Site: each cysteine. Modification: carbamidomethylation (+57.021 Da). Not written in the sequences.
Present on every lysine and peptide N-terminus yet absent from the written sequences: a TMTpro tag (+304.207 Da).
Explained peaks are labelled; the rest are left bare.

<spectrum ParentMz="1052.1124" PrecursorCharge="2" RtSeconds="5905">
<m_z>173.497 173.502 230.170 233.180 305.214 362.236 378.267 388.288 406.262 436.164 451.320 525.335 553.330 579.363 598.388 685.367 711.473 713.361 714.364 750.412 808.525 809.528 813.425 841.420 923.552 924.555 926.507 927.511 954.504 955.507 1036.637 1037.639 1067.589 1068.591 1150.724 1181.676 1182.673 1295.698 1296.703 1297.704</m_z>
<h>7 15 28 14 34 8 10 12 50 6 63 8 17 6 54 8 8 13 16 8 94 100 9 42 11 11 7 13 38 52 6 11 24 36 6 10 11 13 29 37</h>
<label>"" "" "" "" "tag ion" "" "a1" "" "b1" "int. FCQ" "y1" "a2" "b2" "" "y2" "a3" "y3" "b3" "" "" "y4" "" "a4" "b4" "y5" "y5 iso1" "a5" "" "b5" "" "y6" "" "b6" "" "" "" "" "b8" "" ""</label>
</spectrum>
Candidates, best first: {"TFCQLILDPIFK": "confident, 99%"}
Matched intensity: 56%
Cleavages seen: 11 of 11
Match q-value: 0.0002
Protein: Elongation factor 2 (Eef2, P05197)
Taxon: Rattus norvegicus
Precursor neutral mass: 2102.210 Da
Order taken from the database: none

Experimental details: The sample was prepared from Rattus norvegicus. Sample conditions: material: whole brain. Proteins were subjected to digestion with trypsin. For these measurements the instrument was Orbitrap Fusion and fragmentation was done by HCD.